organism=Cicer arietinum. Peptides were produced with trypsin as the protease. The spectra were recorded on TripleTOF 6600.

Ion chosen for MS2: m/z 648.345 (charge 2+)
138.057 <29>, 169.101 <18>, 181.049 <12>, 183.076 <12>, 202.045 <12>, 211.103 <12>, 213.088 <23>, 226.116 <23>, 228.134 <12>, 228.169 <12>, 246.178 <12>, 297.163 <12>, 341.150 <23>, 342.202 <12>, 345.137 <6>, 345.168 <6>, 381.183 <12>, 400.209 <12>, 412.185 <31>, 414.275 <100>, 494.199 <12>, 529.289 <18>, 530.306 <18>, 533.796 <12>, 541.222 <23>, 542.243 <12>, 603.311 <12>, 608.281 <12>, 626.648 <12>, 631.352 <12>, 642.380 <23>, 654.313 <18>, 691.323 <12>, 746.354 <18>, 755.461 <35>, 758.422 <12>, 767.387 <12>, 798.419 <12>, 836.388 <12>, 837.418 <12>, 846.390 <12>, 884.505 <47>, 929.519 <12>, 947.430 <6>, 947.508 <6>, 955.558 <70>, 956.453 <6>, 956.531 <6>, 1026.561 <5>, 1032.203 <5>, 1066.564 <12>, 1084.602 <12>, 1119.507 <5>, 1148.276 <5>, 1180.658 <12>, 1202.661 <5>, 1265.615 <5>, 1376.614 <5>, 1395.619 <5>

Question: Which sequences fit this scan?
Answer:
* DPQAELIDPAVK [0.99]

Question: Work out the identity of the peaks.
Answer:
213.088 → b2
226.116 → PQ internal
228.169 → y2-H2O
246.178 → y2
341.150 → b3
342.202 → LID internal
412.185 → b4
414.275 → y4
529.289 → y5
533.796 → y10-NH3(2+)
541.222 → b5
642.380 → y6
654.313 → b6
755.461 → y7
767.387 → b7
884.505 → y8
955.558 → y9
1066.564 → y10-NH3
1180.658 → y11

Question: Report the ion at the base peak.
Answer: The signal at m/z 414.275 is annotated y4: the last 4 residues (PAVK), charge 1+.

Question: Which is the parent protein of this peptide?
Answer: NAD(P)-binding Rossmann-fold superfamily protein (LOC101512909, A0A3Q7K714), residues 95 to 106.

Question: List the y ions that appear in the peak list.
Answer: y2, y4, y5, y6, y7, y8, y9 and y11.

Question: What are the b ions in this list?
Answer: b2, b3, b4, b5, b6 and b7.